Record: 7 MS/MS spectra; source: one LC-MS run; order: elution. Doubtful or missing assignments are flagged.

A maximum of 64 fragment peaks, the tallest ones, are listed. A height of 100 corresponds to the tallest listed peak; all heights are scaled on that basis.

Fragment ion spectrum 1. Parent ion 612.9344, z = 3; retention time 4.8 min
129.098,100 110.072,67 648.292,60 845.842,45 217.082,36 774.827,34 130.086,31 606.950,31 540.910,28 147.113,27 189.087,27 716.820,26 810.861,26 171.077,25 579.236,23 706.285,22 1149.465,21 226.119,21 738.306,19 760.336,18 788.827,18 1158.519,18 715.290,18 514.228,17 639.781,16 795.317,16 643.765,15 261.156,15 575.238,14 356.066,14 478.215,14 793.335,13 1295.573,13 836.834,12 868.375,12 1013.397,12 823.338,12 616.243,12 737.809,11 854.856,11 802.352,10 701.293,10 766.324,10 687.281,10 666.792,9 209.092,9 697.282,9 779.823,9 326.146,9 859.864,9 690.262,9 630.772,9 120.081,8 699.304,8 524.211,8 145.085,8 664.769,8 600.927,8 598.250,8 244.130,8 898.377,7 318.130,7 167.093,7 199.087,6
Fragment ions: 147.113 = y1 +K; 261.156 = y2 +N; 1158.519 = y9; 1295.573 = y10 +H; 648.292 = y10^2; 716.820 = y11^2 +H; 760.336 = y12^2 +S; 810.861 = y13^2 +T; 540.910 = y13^3; 868.375 = y14^2 +D; 217.082 = b2 +TD; 318.130 = b3 +T; 616.243 = b10^2; 664.769 = b11^2 +P; 715.290 = b12^2 +T; 788.827 = b13^2 +F; 845.842 = b14^2 +N; 130.086 = y1-NH3; 244.130 = y2-NH3; 639.781 = y10-NH3^2; 802.352 = y13-NH3^2; 859.864 = y14-NH3^2; 524.211 = b5-H2O; 706.285 = b12-H2O^2; 779.823 = b13-H2O^2; 836.834 = b14-H2O^2; 189.087 = a2; 326.146 = TSH internal; 110.072 = imm(H); 120.081 = imm(F)
Top hit: TDTSHHDQDH(cam)PTFNK
Confidence: 0.50
Not ruled out: TDTSHHD(cam)QDHPTFNK [0.10]; TDTSHHDQD(cam)HPTFNK [0.10]; another sequence or form [0.30]

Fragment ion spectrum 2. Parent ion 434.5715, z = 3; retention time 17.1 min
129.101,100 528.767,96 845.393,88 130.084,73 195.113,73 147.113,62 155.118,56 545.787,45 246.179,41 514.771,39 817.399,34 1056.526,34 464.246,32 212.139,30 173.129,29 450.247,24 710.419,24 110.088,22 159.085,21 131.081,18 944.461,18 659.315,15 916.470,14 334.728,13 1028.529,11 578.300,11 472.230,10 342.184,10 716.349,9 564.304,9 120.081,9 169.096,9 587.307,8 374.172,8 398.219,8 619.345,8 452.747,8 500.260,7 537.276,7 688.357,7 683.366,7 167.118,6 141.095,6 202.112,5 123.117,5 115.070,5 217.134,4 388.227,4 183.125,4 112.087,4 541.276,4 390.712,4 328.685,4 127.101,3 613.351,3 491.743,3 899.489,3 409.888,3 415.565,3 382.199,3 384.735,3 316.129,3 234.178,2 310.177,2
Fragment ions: 147.113 = y1 +K; 246.179 = y2 +V; 619.345 = y5 +PFE; 310.177 = y5^2; 388.227 = y6^2 +R; 452.747 = y7^2 +E; 545.787 = y8^2 +W; 212.139 = b2 +(+26)-GK; 398.219 = b3 +W; 683.366 = b5 +ER; 342.184 = b5^2; 390.712 = b6^2 +P; 464.246 = b7^2 +F; 1056.526 = b8 +E; 528.767 = b8^2; 578.300 = b9^2 +V; 129.101 = y1-H2O; 130.084 = y1-NH3; 537.276 = y8-NH3^2; 195.113 = b2-NH3; 382.199 = b6-NH3^2; 1028.529 = a8; 316.129 = WE internal; 374.172 = PFE internal; 472.230 = WER internal; 112.087 = imm(R-NH3); 120.081 = imm(F)
Top hit: (+26)-GKWERPFEVK
Confidence: 0.85
Not ruled out: another sequence or form [0.15]
Mods: an acetaldehyde adduct on the N-terminus | Mass error: -0.1 ppm | Intensity explained: 57% | Protein: Alpha-1-antitrypsin (SERPINA1, P01009) | Location: 216-225

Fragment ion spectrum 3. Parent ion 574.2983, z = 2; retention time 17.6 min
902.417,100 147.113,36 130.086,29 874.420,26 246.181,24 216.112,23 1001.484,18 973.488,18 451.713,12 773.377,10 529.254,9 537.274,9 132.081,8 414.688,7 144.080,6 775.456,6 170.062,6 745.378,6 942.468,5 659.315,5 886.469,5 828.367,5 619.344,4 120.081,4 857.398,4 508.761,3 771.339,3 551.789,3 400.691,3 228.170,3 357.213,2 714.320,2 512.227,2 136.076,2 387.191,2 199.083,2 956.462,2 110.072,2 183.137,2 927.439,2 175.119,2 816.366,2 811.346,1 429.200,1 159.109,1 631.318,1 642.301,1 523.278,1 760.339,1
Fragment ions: 147.113 = y1 +K; 246.181 = y2 +V; 619.344 = y5 +PFE; 529.254 = b3 +(cam)-WER; 773.377 = b5 +PF; 387.191 = b5^2; 902.417 = b6 +E; 451.713 = b6^2; 1001.484 = b7 +V; 130.086 = y1-NH3; 228.170 = y2-H2O; 357.213 = y3-H2O; 512.227 = b3-NH3; 216.112 = a1; 745.378 = a5; 874.420 = a6; 973.488 = a7; 120.081 = imm(F)
Top hit: (cam)-WERPFEVK
Confidence: 0.50
Not ruled out: WE(cam)RPFEVK [0.20]; another sequence or form [0.30]

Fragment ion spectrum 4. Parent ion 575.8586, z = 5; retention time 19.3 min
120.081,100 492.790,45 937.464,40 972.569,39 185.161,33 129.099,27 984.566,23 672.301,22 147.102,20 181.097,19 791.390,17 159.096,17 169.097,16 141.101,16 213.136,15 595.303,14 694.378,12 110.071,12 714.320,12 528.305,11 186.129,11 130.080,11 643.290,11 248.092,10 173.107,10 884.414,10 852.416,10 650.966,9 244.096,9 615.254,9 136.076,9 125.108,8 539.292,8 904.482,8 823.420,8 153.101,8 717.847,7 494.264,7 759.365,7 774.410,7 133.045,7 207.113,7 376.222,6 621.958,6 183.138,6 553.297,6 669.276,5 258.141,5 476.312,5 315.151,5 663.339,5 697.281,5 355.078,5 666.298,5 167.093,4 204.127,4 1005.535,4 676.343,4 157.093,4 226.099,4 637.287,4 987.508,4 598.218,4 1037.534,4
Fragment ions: 376.222 = y3 +TQK; 539.292 = y4 +Y; 676.343 = y5 +H; 717.847 = y11^2; 884.414 = y14^2 +SVM(ox); 643.290 = y15^3 +C(cam); 672.301 = y16^3 +S; 315.151 = b2 +WQ; 615.254 = b5 +EGN; 714.320 = b6 +V; 258.141 = y2-NH3; 852.416 = y14-CH4SO^2; 598.218 = b5-NH3; 110.071 = imm(H); 120.081 = imm(F); 133.045 = imm(C(cam)); 136.076 = imm(Y)
Top hit: WQEGNVFSC(cam)SVM(ox)HEALH(cam)NHYTQK
Confidence: 0.15
Not ruled out: WQEGNVFSC(cam)SVM(ox)H(cam)EALHNHYTQK [0.15]; another sequence or form [0.70]

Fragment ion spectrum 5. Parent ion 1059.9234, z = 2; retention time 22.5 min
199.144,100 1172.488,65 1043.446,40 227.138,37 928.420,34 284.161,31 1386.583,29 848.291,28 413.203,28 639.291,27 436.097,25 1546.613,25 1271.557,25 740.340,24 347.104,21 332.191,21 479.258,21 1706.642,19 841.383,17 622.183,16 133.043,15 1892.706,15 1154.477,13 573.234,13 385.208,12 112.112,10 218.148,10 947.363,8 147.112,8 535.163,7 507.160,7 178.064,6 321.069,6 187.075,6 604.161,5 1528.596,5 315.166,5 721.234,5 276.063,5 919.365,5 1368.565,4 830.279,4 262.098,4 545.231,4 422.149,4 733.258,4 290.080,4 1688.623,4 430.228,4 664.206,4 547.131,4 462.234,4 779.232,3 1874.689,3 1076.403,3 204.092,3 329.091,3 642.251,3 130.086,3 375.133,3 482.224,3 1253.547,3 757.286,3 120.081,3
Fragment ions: 147.112 = y1 +K; 218.148 = y2 +A; 332.191 = y3 +N; 479.258 = y4 +F; 639.291 = y5 +C(cam); 740.340 = y6 +T; 841.383 = y7 +T; 928.420 = y8 +S; 1043.446 = y9 +D; 1172.488 = y10 +E; 1271.557 = y11 +V; 1386.583 = y12 +D; 1546.613 = y13 +C(cam); 1706.642 = y14 +C(cam); 1892.706 = y16 +GE; 227.138 = b2 +(+26)-SL; 284.161 = b3 +G; 413.203 = b4 +E; 573.234 = b5 +C(cam); 733.258 = b6 +C(cam); 848.291 = b7 +D; 947.363 = b8 +V; 1076.403 = b9 +E; 130.086 = y1-NH3; 315.166 = y3-NH3; 462.234 = y4-NH3; 1154.477 = y10-H2O; 1253.547 = y11-H2O; 1368.565 = y12-H2O; 1528.596 = y13-H2O; 1688.623 = y14-H2O; 1874.689 = y16-H2O; 830.279 = b7-H2O; 199.144 = a2; 385.208 = a4; 919.365 = a8; 276.063 = C(cam)D internal; 290.080 = EC(cam) internal; 321.069 = C(cam)C(cam) internal; 329.091 = GEC(cam)-H2O internal; 347.104 = GEC(cam) internal; 375.133 = C(cam)DV internal; 422.149 = C(cam)FN internal; 436.097 = C(cam)C(cam)D internal; 535.163 = C(cam)C(cam)DV internal; 120.081 = imm(F); 133.043 = imm(C(cam))
Top hit: (+26)-SLGEC(cam)C(cam)DVEDSTTC(cam)FNAK
Confidence: 0.80
Not ruled out: another sequence or form [0.20]

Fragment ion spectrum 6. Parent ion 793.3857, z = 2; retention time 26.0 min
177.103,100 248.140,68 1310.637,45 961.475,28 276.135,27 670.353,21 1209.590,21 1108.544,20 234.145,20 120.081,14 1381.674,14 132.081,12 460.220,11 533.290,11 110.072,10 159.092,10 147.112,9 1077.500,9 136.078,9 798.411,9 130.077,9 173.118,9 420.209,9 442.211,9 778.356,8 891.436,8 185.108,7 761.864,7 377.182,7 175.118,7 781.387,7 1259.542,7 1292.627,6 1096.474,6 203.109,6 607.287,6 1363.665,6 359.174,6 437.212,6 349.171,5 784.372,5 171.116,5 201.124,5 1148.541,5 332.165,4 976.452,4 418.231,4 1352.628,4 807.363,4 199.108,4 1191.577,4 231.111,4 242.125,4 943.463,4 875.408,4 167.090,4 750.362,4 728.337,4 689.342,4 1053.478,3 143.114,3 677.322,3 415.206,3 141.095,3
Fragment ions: 147.112 = y1 +K; 234.145 = y2 +S; 349.171 = y3 +D; 420.209 = y4 +A; 533.290 = y5 +L; 670.353 = y6 +H; 798.411 = y7 +Q; 961.475 = y8 +Y; 1108.544 = y9 +F; 1209.590 = y10 +T; 1310.637 = y11 +T; 1381.674 = y12 +A; 276.135 = b2 +(cam)-FA; 377.182 = b3 +T; 1053.478 = b8; 1352.628 = b11 +LAD; 781.387 = y7-NH3; 943.463 = y8-H2O; 1191.577 = y10-H2O; 1292.627 = y11-H2O; 1363.665 = y12-H2O; 359.174 = b3-H2O; 460.220 = b4-H2O; 607.287 = b5-H2O; 177.103 = a1; 248.140 = a2; 437.212 = HLAD internal; 110.072 = imm(H); 120.081 = imm(F)
Top hit: (cam)-FATTFYQHLADSK
Confidence: 0.80
Not ruled out: another sequence or form [0.20]

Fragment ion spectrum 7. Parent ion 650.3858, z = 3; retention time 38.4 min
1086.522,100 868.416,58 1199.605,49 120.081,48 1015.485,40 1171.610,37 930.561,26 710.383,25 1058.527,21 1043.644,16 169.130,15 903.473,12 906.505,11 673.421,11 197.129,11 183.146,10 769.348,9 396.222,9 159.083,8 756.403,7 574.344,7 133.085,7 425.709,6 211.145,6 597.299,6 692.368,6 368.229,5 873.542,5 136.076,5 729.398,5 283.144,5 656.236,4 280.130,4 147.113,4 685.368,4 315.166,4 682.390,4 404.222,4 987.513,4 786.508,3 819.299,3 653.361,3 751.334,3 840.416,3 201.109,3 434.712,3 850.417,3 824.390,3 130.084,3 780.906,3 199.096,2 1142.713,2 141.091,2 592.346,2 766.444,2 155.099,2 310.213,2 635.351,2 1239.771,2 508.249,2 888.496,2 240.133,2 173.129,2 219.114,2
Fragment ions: 147.113 = y1 +K; 673.421 = y6; 786.508 = y7 +L; 873.542 = y8 +S; 930.561 = y9 +G; 1043.644 = y10 +L; 1142.713 = y11 +V; 1239.771 = y12 +P; 315.166 = b2 +EK(cam); 597.299 = b6; 710.383 = b7 +I; 404.222 = b8^2 +P; 906.505 = b9 +V; 692.368 = b7-H2O; 888.496 = b9-H2O; 682.390 = a7
Top hit: EK(cam)PAGGIPVLGSLVNTVLK
Confidence: 0.35
Not ruled out: (cam)-EKPAGGIPVLGSLVNTVLK [0.30]; E(cam)KPAGGIPVLGSLVNTVLK [0.10]; another sequence or form [0.25]

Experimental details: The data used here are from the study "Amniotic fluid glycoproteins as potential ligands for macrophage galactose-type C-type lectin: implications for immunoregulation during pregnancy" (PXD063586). The material is from Homo sapiens. Experimental condition: material: amniotic fluid. Digested with trypsin. Instrument = Orbitrap Exploris 480.